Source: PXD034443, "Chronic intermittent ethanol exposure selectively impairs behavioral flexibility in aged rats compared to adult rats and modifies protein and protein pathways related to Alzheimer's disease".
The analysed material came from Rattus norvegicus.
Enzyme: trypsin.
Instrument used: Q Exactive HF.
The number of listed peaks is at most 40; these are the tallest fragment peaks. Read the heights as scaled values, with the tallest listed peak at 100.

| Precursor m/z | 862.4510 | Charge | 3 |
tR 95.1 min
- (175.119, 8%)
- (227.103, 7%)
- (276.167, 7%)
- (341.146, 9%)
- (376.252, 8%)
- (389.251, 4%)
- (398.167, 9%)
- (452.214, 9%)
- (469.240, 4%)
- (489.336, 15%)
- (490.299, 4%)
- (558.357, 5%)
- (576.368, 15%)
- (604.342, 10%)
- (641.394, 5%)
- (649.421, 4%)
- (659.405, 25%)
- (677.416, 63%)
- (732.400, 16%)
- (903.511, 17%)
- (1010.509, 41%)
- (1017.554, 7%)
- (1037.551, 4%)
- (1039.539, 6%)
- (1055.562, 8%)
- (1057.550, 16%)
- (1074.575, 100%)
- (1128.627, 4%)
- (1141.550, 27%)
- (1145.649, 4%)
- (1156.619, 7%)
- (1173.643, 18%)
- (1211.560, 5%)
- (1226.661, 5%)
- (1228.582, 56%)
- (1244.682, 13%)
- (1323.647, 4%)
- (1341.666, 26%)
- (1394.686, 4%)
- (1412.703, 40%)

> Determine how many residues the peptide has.
21 residues long.

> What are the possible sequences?
[TMTpro]-ALSTPENGVALSMFMQNTLTR
Estimated confidence: 0.99

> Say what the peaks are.
175.119	y1
276.167	y2
389.251	y3
490.299	y4
604.342	y5
732.400	y6
1010.509	y8
1141.550	y9
1228.582	y10
1341.666	y11
1412.703	y12
376.252	b1
489.336	b2
576.368	b3
677.416	b4
903.511	b6
1017.554	b7
1074.575	b8
1173.643	b9
1244.682	b10
1211.560	y10-NH3
1323.647	y11-H2O
1394.686	y12-H2O
558.357	b3-H2O
659.405	b4-H2O
1057.550	b8-NH3
1156.619	b9-NH3
1226.661	b10-H2O
649.421	a4
1145.649	a9
227.103	int PE
341.146	int PEN
398.167	int PENG

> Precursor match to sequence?
Error -0.1 ppm vs. calculated m/z 862.4511.

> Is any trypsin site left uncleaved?
No site was missed.

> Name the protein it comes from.
Ethylmalonyl-CoA decarboxylase (Echdc1, Q6AYG5), residues 114 to 134.